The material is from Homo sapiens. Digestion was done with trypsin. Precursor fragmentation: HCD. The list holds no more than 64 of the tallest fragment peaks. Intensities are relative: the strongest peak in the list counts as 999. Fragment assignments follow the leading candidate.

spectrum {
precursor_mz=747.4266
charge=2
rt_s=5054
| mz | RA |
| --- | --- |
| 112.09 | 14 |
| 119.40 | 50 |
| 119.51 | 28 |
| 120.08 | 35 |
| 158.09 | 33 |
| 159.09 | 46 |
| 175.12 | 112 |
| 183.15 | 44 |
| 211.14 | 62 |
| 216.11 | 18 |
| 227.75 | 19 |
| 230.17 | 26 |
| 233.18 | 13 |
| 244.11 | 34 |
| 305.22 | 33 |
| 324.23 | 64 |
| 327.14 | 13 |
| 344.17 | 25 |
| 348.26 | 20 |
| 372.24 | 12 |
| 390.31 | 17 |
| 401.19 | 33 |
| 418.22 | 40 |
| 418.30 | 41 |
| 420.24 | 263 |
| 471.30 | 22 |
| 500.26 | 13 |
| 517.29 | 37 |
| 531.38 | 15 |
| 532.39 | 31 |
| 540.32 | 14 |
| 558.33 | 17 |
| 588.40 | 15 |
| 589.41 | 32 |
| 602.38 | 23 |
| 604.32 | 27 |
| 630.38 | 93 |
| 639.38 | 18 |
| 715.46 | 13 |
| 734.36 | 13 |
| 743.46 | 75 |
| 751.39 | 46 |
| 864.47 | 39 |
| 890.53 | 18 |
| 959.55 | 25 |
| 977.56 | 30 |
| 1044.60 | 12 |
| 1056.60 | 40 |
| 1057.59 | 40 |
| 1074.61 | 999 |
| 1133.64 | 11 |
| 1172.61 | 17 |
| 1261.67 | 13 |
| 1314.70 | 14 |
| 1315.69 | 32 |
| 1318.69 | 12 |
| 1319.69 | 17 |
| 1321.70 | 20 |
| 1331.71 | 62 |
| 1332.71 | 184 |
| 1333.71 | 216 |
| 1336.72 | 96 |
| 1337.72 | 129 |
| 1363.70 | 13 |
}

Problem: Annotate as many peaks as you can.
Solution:
  175.12 y1
  418.22 y3
  604.32 y5
  751.39 y6
  864.47 y7
  1074.61 y9
  420.24 b1
  517.29 b2
  630.38 b3
  743.46 b4
  890.53 b5
  977.56 b6
  1133.64 b8
  158.09 y1-NH3
  344.17 y2-NH3
  401.19 y3-NH3
  500.26 y4-NH3
  734.36 y6-NH3
  1056.60 y9-H2O
  1057.59 y9-NH3
  959.55 b6-H2O
  602.38 a3
  715.46 a4
  183.15 int(PI-CO)
  211.14 int(PI)
  216.11 int(GW-CO)
  244.11 int(GW)
  324.23 int(PII)
  471.30 int(PIIF)
  558.33 int(PIIFS)
  112.09 imm R-NH3
  120.08 imm F
  159.09 imm W
  305.22 tag ion

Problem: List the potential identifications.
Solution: [+304.2071]-DPIIFSVGWR - 0.99